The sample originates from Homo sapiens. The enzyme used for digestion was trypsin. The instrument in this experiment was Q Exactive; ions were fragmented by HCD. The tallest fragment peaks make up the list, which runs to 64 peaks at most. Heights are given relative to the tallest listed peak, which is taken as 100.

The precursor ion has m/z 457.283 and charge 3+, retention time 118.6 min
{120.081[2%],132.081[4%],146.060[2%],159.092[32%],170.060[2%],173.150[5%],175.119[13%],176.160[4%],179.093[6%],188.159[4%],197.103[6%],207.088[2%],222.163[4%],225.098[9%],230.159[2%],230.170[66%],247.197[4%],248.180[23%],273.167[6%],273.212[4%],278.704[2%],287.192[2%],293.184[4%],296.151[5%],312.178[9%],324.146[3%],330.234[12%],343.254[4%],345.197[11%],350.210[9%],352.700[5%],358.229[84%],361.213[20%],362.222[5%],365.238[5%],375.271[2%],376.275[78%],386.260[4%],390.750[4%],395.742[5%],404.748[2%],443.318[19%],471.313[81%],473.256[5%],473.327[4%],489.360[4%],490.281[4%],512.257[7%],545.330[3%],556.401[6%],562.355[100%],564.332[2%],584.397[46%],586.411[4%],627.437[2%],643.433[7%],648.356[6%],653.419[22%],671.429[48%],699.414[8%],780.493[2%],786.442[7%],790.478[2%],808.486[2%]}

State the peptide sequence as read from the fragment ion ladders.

From precursor m/z 457.283 and charge 3+, the neutral mass comes to 1368.827 Da.

y series read C-terminus first; origin at water plus a proton (19.018):
y1 376.275: +357.257 = K(+229.16)
y2 562.355: +186.080 = W
y3 699.414: +137.059 = H
y4 786.442: +87.028 = S
Gap from the last y ion to MH+: 583.39 = an unread stretch

Reading the b ions from the N-terminus, with a proton (1.007) as the start:
b1 358.229: +357.222 = Q with the terminal +229.16
b2 471.313: +113.084 = L/I
b3 584.397: +113.084 = L/I
b4 671.429: +87.032 = S
b5 808.486: +137.057 = H
Step from the last b ion to MH+ less water: 543.34 = maybe K(+229.16) + W; order not shown

Answer: the peptide is [+229.1629]-QIISHWK[+229.1629], with calculated mass 1368.828 Da. These steps cannot tell L from I.

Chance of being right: 85%
Not ruled out: [+229.1629]-QLISHWK[+229.1629] (prob. 15%)
Labelled peaks for the first candidate: y1 (376.28) | y2 (562.36) | y3 (699.41) | y3^2+ (350.21) | y4 (786.44) | b1 (358.23) | b2 (471.31) | b3 (584.40) | b4 (671.43) | b5 (808.49) | b5^2+ (404.75) | y2-17 (545.33) | y2-17^2+ (273.17) | b4-18 (653.42) | b5-18 (790.48) | b5-18^2+ (395.74) | a1 (330.23) | a2 (443.32) | a3 (556.40) | a4 (643.43) | a5 (780.49) | internal SH-28 (197.10) | internal SH-18 (207.09) | internal SH (225.10) | internal HW-28 (296.15) | internal HW (324.15) | immonium W (159.09) | tag ion (230.17)